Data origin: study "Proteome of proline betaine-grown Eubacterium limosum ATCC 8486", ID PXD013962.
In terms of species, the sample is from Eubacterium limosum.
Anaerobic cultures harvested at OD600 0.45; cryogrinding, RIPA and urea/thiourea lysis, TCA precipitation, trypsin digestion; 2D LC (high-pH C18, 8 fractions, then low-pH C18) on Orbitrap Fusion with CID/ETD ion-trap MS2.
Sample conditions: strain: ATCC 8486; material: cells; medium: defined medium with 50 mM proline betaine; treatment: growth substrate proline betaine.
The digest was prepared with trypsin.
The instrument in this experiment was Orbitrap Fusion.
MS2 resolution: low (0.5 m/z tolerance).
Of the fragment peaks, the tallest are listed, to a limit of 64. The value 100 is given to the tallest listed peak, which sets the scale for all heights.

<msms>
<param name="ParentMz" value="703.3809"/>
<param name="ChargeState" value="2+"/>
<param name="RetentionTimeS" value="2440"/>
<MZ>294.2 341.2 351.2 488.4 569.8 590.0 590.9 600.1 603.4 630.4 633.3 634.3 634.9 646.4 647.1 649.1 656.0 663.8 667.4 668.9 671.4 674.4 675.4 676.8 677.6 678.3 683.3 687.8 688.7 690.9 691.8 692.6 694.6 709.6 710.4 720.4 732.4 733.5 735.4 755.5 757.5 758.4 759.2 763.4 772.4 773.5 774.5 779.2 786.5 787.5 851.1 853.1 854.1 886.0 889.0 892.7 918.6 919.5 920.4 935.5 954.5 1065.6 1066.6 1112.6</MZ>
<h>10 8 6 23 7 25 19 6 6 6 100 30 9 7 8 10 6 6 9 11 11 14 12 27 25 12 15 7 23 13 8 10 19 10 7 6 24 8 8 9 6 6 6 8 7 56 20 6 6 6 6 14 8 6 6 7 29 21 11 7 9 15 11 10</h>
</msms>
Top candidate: GGILM(ox)WVPEIFK (99%)
Chemical formula: C68H104N14O16S | Bond coverage: 6 of 11 | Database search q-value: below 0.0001 | Order not fixed by the main ion series: G1-I3, P8-I10, F11-K12
Assigned peaks: y5 at 633.3, b7 at 773.5, y5 isotope at 634.3, y7 at 918.6, y9++ at 590.0, y6 at 732.4, y7 isotope at 919.5, b7 isotope at 774.5, parent-H2O++ at 694.6, y8 at 1065.6, b6 at 674.4, y8 isotope at 1066.6, b10 at 1112.6, y2 at 294.2, b7-H2O at 755.5, y6 isotope at 733.5, b4 at 341.2